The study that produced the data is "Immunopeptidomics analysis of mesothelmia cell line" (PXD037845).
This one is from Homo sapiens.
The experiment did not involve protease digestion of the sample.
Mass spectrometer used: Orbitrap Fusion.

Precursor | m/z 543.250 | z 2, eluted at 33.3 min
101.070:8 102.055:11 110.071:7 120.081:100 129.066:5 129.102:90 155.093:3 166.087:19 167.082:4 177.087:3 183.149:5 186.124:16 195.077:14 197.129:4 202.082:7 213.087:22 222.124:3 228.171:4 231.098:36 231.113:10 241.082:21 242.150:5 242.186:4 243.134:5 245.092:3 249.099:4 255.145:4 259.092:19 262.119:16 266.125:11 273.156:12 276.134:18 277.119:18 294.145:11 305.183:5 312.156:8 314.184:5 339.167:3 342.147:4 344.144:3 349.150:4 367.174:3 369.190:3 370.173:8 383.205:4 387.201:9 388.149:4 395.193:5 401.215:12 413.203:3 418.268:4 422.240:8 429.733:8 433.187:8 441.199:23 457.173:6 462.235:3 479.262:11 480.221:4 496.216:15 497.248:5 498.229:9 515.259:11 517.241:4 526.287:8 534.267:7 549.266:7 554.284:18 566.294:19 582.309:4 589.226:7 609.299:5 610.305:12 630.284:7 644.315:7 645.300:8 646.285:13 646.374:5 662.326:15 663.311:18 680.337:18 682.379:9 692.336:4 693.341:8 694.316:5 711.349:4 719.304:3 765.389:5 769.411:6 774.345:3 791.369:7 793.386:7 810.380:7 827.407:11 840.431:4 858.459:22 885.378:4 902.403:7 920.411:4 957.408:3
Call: EEFNSGKQF - secure, 99%
PTMs: none
Elemental formula: C48H68N12O17
Matched intensity: 44%
Protein match: Ubiquitin conjugation factor E4 B (UBE4B, O95155)
Residues: 1015-1023
Organism: Homo sapiens
Residues the ladder does not order: none
Annotation: 101.070 is immonium Q | 102.055 is a1 | 120.081 is immonium F | 166.087 is y1 | 231.098 is a2 | 241.082 is b2-H2O | 255.145 is internal SGK-H2O | 259.092 is b2 | 273.156 is internal SGK | 276.134 is y2-H2O | 277.119 is y2-NH3 | 294.145 is y2 | 314.184 is internal GKQ | 349.150 is internal FNS | 387.201 is internal NSGK | 388.149 is b3-H2O | 401.215 is internal SGKQ | 422.240 is y3 | 462.235 is y4-NH3 | 479.262 is y4 | 549.266 is y5-NH3 | 566.294 is y5 | 589.226 is b5-H2O | 662.326 is y6-H2O | 663.311 is y6-NH3 | 680.337 is y6 | 774.345 is b7-H2O | 810.380 is y7-NH3 | 827.407 is y7 | 902.403 is b8-H2O | 920.411 is b8
Another precursor seems to contribute: KVPDVELKSA, charge 2, m/z 543.31; its peaks: 177.087 is y2 | 228.171 is b2 | 305.183 is y3 | 418.268 is y4 | 646.374 is y6 | 858.459 is y8